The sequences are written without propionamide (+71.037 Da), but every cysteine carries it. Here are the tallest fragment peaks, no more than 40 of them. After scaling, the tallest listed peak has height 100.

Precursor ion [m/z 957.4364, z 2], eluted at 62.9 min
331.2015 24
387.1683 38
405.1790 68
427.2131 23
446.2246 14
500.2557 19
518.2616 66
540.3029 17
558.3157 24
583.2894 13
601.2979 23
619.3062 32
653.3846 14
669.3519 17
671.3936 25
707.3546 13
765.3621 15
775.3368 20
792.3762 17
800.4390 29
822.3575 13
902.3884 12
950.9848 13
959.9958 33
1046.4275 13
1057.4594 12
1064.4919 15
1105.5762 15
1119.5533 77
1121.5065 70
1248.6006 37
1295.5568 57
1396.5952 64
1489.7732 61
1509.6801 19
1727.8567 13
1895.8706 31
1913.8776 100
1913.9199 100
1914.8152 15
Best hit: EFQITCGPDSFATDPSK
Certainty: fairly high, 90%
Runners-up: nothing close
PTMs: only the fixed ones
Precursor mass error: +3.6 ppm
Explained intensity: 41%
Backbone bonds with an ion: 7 of 16
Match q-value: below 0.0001
Protein's organism: Homo sapiens
Stretches of unproven order: E1-Q3, P8-T13, P15-K17
Marked peaks: y3 (331.2015), y4 (446.2246), y10 (1064.4919), y11 (1121.5065), y12 (1295.5568), y13 (1396.5952), y14 (1509.6801), b3 (405.1790), b4 (518.2616), b5 (619.3062), b3-H2O (387.1683), b4-H2O (500.2557), b5-H2O (601.2979), b6-H2O (775.3368)

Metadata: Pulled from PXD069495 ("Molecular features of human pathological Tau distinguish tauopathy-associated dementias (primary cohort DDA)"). Material from Homo sapiens was analysed. The sample: material: cerebral cortex; clinical group: chronic traumatic encephalopathy; extract: sarkosyl-insoluble fraction. Proteolysis was carried out with trypsin. The mass spectrometer was timsTOF Pro.